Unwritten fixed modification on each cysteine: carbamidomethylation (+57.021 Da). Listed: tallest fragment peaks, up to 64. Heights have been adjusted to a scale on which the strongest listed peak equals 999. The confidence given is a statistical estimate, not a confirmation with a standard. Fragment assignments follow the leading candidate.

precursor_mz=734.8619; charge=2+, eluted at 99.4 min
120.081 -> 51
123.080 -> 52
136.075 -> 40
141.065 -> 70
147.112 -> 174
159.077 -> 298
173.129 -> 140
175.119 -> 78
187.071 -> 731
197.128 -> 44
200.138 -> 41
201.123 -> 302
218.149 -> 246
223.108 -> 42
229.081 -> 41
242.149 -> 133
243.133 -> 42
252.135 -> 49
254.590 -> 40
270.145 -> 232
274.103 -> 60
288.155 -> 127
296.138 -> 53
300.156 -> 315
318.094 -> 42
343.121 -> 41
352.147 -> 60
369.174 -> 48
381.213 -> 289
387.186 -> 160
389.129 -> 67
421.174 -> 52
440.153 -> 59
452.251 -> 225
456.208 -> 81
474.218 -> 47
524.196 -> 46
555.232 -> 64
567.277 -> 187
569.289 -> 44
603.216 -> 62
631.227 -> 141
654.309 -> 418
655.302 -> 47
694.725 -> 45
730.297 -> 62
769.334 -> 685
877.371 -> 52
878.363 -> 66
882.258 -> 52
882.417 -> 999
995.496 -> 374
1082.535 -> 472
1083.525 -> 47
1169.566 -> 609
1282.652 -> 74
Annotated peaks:
y1+ +K 147.112
y2+ +A 218.149
y3+ +Y 381.213
y4+ +A 452.251
y5+ +D 567.277
y6+ +S 654.309
y7+ +D 769.334
y8+ +L 882.417
y9+ +L 995.496
y10+ +S 1082.535
y11+ +S 1169.566
y12+ +L 1282.652
b2+ +GE 187.071
b3+ +L 300.156
b4+ +S 387.186
b5+ +S 474.218
y2-H2O+ 200.138
y2-NH3+ 201.123
b4-H2O+ 369.174
b5-H2O+ 456.208
b6-H2O+ 569.289
a2+ 159.077
int(EL) 243.133
int(LSS-H2O) 270.145
int(SDA) 274.103
int(LSS) 288.155
int(DSD) 318.094
int(DSDA) 389.129
int(DAYA) 421.174
immonium Y 136.075
Proposed peptides:
1. GELSSLLDSDAYAK (confidence 0.99)
Mods: none
Elemental formula: C63H101N15O25
Calculated mass: 1467.7093 Da
Precursor mass error: -0.0 ppm
Bond coverage: 12 of 13
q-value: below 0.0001

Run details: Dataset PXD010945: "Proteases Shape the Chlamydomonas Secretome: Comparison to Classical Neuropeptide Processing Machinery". Derived from Chlamydomonas reinhardtii. Experimental condition: material: soluble secretome of mating gametes; extract: SDS-PAGE gel slice, tryptic digest. Proteins were cut into peptides with trypsin. The instrument used was Orbitrap Fusion.